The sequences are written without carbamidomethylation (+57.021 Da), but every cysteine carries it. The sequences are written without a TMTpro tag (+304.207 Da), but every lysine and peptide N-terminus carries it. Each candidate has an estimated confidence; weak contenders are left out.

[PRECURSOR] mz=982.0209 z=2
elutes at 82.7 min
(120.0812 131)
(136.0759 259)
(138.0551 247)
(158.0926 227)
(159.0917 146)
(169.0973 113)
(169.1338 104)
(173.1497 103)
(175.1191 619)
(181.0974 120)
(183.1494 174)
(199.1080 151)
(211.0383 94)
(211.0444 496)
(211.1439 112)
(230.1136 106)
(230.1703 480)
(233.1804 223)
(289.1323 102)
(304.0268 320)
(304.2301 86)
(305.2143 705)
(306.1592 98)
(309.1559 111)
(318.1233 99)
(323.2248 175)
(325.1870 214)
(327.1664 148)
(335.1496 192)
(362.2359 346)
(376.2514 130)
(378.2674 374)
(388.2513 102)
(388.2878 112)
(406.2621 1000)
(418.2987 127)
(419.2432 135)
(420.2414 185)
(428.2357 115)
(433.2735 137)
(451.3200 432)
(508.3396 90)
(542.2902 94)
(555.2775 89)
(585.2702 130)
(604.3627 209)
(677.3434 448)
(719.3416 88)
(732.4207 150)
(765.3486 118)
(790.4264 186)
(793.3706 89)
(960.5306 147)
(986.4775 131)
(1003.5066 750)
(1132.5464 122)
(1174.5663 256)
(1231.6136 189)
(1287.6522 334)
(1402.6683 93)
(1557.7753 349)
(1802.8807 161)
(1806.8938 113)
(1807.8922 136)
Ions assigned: 158.0926 [y1-NH3+] | 175.1191 [y1+] | 289.1323 [y2-NH3+] | 305.2143 [whole tag] | 306.1592 [y2+] | 309.1559 [internal PTQ-H2O] | 325.1870 [internal PLN] | 327.1664 [internal PTQ] | 378.2674 [a1+] | 406.2621 [b1+] | 419.2432 [y3+] | 555.2775 [internal PTQVE] | 585.2702 [internal PLNME] | 604.3627 [b3+] | 732.4207 [b4+] | 793.3706 [y6+] | 960.5306 [b6+] | 986.4775 [y8-NH3+] | 1003.5066 [y8+] | 1132.5464 [y9+] | 1231.6136 [y10+] | 1557.7753 [y13+]
Candidate: TPTQVEPLNMEIMR
Match confidence: almost certain
Lower-ranked matches: nothing close
Modified residues: only the fixed ones | Molecular formula: C78[13C]7H144N20[15N]2O26S2 | Calculated mass: 1962.0239 Da | Precursor mass error: +1.7 ppm | Share of listed intensity explained: 44% | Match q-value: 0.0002 | Residues whose order the peaks leave open: P2-T3, P7-L8, N9-E11

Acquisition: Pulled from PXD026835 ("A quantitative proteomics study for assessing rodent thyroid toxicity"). Species sampled: Rattus norvegicus. Conditions of this sample: strain: Wistar (RjHan:WI), male; material: liver; fraction: 2. Protein digestion was performed with trypsin. Acquisition details: instrument Q Exactive HF, fragmentation HCD.